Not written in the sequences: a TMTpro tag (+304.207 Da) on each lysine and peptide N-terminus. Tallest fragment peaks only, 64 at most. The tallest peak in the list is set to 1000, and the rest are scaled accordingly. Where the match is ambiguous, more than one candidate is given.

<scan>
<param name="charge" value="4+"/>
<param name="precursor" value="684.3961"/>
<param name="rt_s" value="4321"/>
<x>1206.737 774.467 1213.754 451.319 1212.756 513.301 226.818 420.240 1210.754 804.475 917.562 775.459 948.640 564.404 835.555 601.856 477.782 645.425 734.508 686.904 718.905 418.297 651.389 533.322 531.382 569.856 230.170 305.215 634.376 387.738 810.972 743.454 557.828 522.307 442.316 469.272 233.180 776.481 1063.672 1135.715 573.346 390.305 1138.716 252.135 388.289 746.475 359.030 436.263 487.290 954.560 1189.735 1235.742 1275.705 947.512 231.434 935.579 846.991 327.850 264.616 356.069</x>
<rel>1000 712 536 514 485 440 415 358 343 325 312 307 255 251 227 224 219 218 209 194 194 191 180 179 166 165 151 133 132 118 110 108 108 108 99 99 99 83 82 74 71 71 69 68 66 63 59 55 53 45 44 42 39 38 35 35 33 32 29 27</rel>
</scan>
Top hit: IINEPTAAALAYGM(ox)DKK
Est. probability: 0.99
Molecular formula: C104[13C]21H207N23[15N]6O35S | Error: -0.1 ppm | Intensity explained: 29% | Bond coverage: 10 of 16 | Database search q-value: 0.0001 | Protein's organism: Bdellovibrio bacteriovorus
Ions assigned:
305.215: tag ion
390.305: a1
418.297: b1
442.316: y2++
451.319: y1
531.382: b2
569.856: y5-CH4SO++
573.346: y4++
601.856: y5++
645.425: b3
686.904: y7-CH4SO++
718.905: y7++
746.475: a4
774.467: b4
810.972: y9++
954.560: b6-H2O

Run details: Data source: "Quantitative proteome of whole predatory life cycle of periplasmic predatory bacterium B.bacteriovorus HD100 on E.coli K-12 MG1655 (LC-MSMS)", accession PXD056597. The sample analysed here came from Bdellovibrio bacteriovorus HD100. Digest: trypsin. The peptides were measured on Orbitrap Fusion Lumos.